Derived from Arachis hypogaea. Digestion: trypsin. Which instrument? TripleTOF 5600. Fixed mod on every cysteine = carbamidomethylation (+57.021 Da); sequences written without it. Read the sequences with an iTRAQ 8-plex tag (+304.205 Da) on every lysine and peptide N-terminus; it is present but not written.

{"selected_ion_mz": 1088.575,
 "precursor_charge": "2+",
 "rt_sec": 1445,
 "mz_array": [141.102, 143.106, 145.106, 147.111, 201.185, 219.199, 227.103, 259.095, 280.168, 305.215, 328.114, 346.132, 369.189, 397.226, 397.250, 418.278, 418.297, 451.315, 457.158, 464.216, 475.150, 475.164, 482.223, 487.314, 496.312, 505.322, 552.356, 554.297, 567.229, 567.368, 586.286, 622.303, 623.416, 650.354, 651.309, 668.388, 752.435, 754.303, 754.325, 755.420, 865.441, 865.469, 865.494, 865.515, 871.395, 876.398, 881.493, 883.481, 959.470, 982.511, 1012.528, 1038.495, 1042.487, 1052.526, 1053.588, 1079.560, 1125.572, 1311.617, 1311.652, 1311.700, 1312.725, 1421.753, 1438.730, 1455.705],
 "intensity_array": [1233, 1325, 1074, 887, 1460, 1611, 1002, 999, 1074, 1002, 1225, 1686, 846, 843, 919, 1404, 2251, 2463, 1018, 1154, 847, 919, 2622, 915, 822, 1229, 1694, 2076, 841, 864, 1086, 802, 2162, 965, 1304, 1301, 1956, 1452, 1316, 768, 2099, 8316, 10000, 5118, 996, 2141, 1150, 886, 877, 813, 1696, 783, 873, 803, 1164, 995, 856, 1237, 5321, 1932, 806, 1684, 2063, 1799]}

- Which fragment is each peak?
  554.297 = y5 | 865.494 = y8 | 1421.753 = y13 | 418.297 = b1 | 505.322 = b2 | 668.388 = b3 | 755.420 = b4 | 883.481 = b5 | 1012.528 = b6 | 1125.572 = b7 | 1311.652 = b9 | 369.189 = y3-NH3 | 650.354 = y6-NH3 | 871.395 = y16-NH3^2 | 487.314 = b2-H2O | 865.469 = b5-H2O | 1079.560 = precursor-H2O^2 | 305.215 = whole tag

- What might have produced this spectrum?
  ISYSQEIADPTLPANPR
Probability correct: 99%

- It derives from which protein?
  Protein SCAI (Ahy_B09g095479, A0A444XEL2), residues 283 to 299; number of other genes with the same peptide: 1.

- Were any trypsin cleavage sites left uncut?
  There are none.